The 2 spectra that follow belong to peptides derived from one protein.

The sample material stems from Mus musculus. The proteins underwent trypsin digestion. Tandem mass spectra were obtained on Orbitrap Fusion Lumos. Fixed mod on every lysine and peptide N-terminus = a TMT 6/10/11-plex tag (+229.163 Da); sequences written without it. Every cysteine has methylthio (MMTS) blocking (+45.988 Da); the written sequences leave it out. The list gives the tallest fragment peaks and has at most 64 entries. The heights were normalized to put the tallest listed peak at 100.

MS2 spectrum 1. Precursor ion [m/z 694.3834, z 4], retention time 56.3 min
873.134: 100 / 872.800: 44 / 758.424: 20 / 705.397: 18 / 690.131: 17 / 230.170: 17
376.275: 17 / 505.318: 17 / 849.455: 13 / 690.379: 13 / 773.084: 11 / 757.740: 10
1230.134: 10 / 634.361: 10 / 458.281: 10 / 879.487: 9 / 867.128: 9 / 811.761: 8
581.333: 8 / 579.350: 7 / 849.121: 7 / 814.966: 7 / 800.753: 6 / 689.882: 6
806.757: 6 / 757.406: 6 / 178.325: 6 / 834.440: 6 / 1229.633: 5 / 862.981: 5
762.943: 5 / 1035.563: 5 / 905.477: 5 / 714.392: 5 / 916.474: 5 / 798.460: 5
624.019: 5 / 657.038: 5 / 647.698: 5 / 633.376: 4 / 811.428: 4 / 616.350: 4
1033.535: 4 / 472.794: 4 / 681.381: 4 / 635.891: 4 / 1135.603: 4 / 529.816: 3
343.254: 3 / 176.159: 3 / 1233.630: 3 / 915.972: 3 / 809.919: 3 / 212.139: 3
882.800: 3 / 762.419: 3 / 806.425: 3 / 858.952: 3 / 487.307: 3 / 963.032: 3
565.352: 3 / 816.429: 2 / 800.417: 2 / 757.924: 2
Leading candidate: LDKENVLDRAEQAEAEQ[Deamidated]K
Match probability: 99%
Close rivals: nothing close
Peak annotations: cleaved tag at 230.170, b1 at 343.254, y1 at 376.275, b2 at 458.281, b4 2+ at 472.794, y2-H2O at 487.307, y2 at 505.318, b5 2+ at 529.816, b6 2+ at 579.350, b11 3+ at 581.333, y3-H2O at 616.350, b12 3+ at 624.019, y3 at 634.361, b7 2+ at 635.891, b13 3+ at 647.698, precursor-H2O 4+ at 689.882, precursor-NH3 4+ at 690.131, precursor-NH3 4+ 13C at 690.379, y4 at 705.397, b15 3+ at 714.392, b16 3+ at 757.406, b16 3+ 13C at 757.740, b9-NH3 2+ at 762.943, y16 3+ at 773.084, b10-NH3 2+ at 798.460, b17 3+ at 800.417, b17 3+ 13C at 800.753, y17 3+ at 811.428, y17 3+ 13C at 811.761, y5-H2O at 816.429, y5 at 834.440, y13 2+ at 858.952, b11-NH3 2+ at 862.981, y6 at 905.477, y14 2+ at 915.972, y14 2+ 13C at 916.474, y7 at 1033.535, b14 2+ at 1035.563, b16 2+ at 1135.603

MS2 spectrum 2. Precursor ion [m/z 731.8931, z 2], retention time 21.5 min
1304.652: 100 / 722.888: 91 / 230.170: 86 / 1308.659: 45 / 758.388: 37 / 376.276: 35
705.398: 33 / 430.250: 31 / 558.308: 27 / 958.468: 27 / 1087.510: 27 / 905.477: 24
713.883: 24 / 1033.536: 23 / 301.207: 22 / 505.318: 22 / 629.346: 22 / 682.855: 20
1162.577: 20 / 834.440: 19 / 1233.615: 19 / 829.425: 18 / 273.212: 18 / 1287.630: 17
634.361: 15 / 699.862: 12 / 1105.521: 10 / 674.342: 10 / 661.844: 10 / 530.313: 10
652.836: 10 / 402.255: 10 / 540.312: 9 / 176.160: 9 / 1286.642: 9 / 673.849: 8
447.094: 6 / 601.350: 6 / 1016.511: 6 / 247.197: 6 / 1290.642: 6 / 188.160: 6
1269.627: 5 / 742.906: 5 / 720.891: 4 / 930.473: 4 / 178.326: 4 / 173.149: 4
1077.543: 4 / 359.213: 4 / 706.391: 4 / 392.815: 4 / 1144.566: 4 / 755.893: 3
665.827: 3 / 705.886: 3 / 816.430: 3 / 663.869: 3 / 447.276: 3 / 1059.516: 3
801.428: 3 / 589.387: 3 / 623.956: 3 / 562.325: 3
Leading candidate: AEQAEAEQ[Deamidated]K
Match probability: 99%
Close rivals: nothing close
Peak annotations: cleaved tag at 230.170, a1 at 273.212, b1 at 301.207, y1 at 376.276, a2 at 402.255, b2 at 430.250, y2 at 505.318, a3 at 530.313, b3 at 558.308, a4 at 601.350, b4 at 629.346, y3 at 634.361, y4 at 705.398, precursor-H2O 2+ at 722.888, b5 at 758.388, a6 at 801.428, y5-H2O at 816.430, b6 at 829.425, y5 at 834.440, y6 at 905.477, a7 at 930.473, b7 at 958.468, y7-NH3 at 1016.511, y7 at 1033.536, a8 at 1059.516, b8 at 1087.510, y8-H2O at 1144.566, y8 at 1162.577

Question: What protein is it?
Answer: Tropomyosin alpha-3 chain (Tpm3, P21107).

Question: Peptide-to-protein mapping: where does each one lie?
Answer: LDKENVLDRAEQAEAEQK (14-31), AEQAEAEQK (23-31).

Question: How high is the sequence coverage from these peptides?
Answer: 6% of the sequence (18 out of 285 residues).